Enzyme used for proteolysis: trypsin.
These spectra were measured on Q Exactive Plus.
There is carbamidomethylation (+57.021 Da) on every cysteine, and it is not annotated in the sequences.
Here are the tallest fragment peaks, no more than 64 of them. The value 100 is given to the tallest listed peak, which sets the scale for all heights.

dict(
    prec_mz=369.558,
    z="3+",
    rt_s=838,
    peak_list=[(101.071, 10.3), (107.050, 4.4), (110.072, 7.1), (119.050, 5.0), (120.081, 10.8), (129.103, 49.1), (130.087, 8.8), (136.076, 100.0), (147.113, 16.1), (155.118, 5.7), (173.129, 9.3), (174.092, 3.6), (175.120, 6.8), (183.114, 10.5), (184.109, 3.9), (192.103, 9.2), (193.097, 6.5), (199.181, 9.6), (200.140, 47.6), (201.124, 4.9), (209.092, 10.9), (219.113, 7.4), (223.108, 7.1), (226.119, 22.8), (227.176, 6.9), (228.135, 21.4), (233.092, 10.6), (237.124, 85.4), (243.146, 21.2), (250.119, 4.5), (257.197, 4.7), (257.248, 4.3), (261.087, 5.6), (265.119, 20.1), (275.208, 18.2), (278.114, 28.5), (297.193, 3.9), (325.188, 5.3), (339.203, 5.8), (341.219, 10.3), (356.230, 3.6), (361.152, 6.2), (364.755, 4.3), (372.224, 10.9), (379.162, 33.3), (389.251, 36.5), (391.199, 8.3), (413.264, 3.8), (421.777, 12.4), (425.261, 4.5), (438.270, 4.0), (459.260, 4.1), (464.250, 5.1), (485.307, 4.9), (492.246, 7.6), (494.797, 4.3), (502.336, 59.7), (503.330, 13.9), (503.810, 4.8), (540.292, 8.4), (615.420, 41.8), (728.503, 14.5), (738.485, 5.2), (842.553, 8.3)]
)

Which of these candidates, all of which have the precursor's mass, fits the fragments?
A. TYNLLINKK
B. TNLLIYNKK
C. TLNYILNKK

The answer is A.

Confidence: very high, 99%
Peak assignments:
| m/z | ion |
|---|---|
| 147.113 | y1 +K |
| 275.208 | y2 +K |
| 389.251 | y3 +N |
| 502.336 | y4 +I |
| 615.420 | y5 +L |
| 728.503 | y6 +L |
| 364.755 | y6++ |
| 842.553 | y7 +N |
| 421.777 | y7++ |
| 265.119 | b2 +TY |
| 379.162 | b3 +N |
| 492.246 | b4 +L |
| 129.103 | y1-H2O |
| 130.087 | y1-NH3 |
| 257.197 | y2-H2O |
| 372.224 | y3-NH3 |
| 485.307 | y4-NH3 |
| 413.264 | y7-NH3++ |
| 494.797 | y8-NH3++ |
| 361.152 | b3-H2O |
| 237.124 | a2 |
| 464.250 | a4 |
| 199.181 | internal LL-CO |
| 200.140 | internal NL-CO |
| 227.176 | internal LL |
| 228.135 | internal NL |
| 243.146 | internal NK |
| 250.119 | internal YN-CO |
| 278.114 | internal YN |
| 341.219 | internal NLL |
| 356.230 | internal INK |
| 391.199 | internal YNL |
| 136.076 | immonium Y |